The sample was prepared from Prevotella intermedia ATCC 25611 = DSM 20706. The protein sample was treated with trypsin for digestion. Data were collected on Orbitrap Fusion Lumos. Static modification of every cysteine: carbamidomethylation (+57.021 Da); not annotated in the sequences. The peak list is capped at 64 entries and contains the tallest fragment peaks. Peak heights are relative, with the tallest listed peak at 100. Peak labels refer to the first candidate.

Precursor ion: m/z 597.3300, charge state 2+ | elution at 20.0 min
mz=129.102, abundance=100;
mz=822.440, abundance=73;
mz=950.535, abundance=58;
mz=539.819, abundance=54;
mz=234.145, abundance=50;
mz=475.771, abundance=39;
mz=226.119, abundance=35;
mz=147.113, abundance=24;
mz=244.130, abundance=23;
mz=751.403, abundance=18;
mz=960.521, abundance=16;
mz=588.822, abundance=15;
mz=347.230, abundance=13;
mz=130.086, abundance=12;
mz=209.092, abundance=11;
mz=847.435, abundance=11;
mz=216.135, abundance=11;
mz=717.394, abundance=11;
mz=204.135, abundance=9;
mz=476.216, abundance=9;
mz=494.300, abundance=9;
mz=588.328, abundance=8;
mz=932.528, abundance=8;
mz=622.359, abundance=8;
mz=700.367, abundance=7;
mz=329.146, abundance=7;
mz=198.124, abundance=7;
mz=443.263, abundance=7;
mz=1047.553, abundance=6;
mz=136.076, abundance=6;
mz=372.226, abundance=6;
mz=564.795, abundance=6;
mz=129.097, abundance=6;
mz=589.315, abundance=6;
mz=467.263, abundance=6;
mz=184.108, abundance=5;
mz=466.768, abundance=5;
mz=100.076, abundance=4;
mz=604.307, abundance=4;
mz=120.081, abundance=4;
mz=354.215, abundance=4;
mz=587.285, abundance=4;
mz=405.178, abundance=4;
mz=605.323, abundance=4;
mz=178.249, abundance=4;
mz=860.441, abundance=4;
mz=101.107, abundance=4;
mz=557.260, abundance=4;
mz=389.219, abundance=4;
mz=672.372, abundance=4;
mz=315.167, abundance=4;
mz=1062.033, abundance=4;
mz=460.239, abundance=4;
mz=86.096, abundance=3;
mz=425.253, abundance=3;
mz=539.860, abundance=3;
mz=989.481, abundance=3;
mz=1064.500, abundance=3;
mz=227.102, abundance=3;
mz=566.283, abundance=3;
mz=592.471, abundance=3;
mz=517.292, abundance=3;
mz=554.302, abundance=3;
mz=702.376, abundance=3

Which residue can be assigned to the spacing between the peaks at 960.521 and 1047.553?
The separation is 87.032, consistent with serine (S) at residue mass 87.032.

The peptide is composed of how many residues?
Residue count: 10.

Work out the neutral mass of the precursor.
By the relation M = (m/z − 1.00728) × 2, M is 1192.645 Da.

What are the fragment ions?
immonium L/I 86.096
immonium K 101.107
immonium F 120.081
y1-H2O 129.102
y1-NH3 130.086
y1 147.113
a2 216.135
b2-H2O 226.119
b2-NH3 227.102
y2 234.145
b2 244.130
internal AEQ 329.146
y3 347.230
b3-H2O 354.215
b3 372.226
internal QFI 389.219
internal EQF 405.178
b4-H2O 425.253
b4 443.263
y8-H2O++ 466.768
y8-NH3++ 467.263
y8++ 475.771
internal AEQF 476.216
y4 494.300
y9++ 539.819
prec-H2O++ 588.328
prec-NH3++ 588.822
y5 622.359
a6 672.372
b6 700.367
y6 751.403
y7 822.440
b7 847.435
y8-H2O 932.528
y8 950.535
b8 960.521
b9 1047.553

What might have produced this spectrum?
DKKAEQFISK (prob. 99%)

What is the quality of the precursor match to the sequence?
The m/z calculates to 597.3299, so the error is +0.2 ppm.

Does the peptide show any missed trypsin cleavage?
2, namely after K2 and K3.

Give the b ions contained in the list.
b2, b3, b4, b6, b7, b8 and b9.

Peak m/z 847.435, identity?
m/z 847.435: b7, the first 7 residues (DKKAEQF), charge 1+.